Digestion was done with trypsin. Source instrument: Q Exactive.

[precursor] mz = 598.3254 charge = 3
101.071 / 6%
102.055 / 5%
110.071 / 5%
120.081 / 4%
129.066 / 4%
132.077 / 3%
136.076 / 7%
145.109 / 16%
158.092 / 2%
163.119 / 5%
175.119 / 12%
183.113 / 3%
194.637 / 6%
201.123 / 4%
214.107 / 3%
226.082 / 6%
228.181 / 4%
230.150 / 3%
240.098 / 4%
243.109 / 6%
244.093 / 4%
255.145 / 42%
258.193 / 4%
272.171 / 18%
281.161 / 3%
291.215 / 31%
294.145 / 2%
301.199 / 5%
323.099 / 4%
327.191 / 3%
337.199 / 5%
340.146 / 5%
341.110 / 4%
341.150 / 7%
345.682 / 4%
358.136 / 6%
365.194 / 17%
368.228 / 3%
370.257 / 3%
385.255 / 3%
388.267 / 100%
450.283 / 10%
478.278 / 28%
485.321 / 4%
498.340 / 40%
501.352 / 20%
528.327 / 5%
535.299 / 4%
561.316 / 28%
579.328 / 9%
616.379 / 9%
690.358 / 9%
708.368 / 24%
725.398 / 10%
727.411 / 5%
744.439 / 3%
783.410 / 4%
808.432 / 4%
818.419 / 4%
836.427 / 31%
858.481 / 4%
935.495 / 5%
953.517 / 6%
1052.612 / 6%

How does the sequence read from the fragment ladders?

The uncharged mass of the precursor at m/z 598.3254 (3+) is 1791.954 Da.

Here is the y series, read from the C-terminus and starting from water plus a proton (19.018):
y1 291.215: +272.197 = K(+144.10)
y2 388.267: +97.052 = P
y3 501.352: +113.085 = L/I
y4 616.379: +115.027 = D
y5 744.439: +128.060 = Q
y6 858.481: +114.042 = N
Remainder from the last y ion to MH+: 934.48 = an open gap

We read the b series from the N-terminus, starting from a proton (1.007):
b2 365.194: +364.187 = a gap consistent with G + Y, after taking off the terminal +144.10
b3 478.278: +113.084 = L/I
b4 579.328: +101.050 = T
b5 708.368: +129.040 = E
b6 836.427: +128.059 = Q
b7 935.495: +99.068 = V

Combined: <364.187>LTEQVNQDLPK(+144.10). These steps give only the mass of each gap. L = Leu or Ile.

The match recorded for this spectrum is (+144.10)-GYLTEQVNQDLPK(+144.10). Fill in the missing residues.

364.187: (+144.10)-GY, 364.187 by calculation
Peptide mass: 1791.961 Da (calculated).

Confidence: firm, 99%
Ion assignments:
ion	m/z
y1+	291.215
y2+	388.267
y2++	194.637
y3+	501.352
y4+	616.379
y5+	744.439
y6+	858.481
b2+	365.194
b3+	478.278
b4+	579.328
b5+	708.368
b6+	836.427
b7+	935.495
y2-H2O+	370.257
y5-NH3+	727.411
b4-H2O+	561.316
b5-H2O+	690.358
b6-H2O+	818.419
a2+	337.199
a3+	450.283
a6+	808.432
int(NQ)	243.109
int(QD)	244.093
int(NQD)	358.136
imm Q	101.071
imm E	102.055
imm Y	136.076
cleaved tag	145.109